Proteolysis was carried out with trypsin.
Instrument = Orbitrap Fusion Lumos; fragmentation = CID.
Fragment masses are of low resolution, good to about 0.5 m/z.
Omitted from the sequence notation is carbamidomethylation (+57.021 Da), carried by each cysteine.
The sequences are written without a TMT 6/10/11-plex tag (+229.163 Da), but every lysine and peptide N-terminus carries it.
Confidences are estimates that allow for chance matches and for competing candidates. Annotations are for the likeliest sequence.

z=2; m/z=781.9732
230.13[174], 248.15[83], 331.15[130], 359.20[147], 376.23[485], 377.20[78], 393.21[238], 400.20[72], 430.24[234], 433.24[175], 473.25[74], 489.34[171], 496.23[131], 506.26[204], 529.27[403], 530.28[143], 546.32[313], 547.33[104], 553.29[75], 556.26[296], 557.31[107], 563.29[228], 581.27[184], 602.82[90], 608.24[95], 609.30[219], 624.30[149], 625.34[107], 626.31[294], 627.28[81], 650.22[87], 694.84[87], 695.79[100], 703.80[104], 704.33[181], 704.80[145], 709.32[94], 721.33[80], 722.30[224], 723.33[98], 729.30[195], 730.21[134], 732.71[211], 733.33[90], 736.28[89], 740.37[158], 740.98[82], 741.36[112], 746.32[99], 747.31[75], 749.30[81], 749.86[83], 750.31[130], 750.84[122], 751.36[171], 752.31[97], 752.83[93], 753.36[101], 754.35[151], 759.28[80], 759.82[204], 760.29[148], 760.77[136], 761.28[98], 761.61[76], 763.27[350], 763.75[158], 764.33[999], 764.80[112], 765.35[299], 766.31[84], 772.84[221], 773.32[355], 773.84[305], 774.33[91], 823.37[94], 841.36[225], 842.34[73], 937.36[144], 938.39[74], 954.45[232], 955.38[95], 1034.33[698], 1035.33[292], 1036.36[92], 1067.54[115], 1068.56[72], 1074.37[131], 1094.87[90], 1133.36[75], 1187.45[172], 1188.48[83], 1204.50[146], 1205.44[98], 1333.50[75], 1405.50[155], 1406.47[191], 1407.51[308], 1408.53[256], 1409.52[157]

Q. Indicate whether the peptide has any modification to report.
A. None to report.

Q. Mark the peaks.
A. 376.23 y1 +K; 489.34 y2 +L; 626.31 y3 +H; 740.37 y4 +N; 841.36 y5 +T; 954.45 y6 +L; 1067.54 y7 +L; 1204.50 y8 +H; 602.82 y8 2+; 359.20 b1 +E; 496.23 b2 +H; 609.30 b3 +L; 722.30 b4 +L; 823.37 b5 +T; 937.36 b6 +N; 704.33 b4-H2O; 331.15 a1; 581.27 a3; 773.32 precursor-H2O 2+; 773.84 precursor-NH3 2+; 377.20 y1 M+1; 627.28 y3 M+1; 842.34 y5 M+1; 938.39 b6 M+1; 955.38 y6 M+1; 1068.56 y7 M+1; 1205.44 y8 M+1

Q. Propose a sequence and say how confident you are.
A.
* EHLLTNHLK (confidence 99%)

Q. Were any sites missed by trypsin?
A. Zero.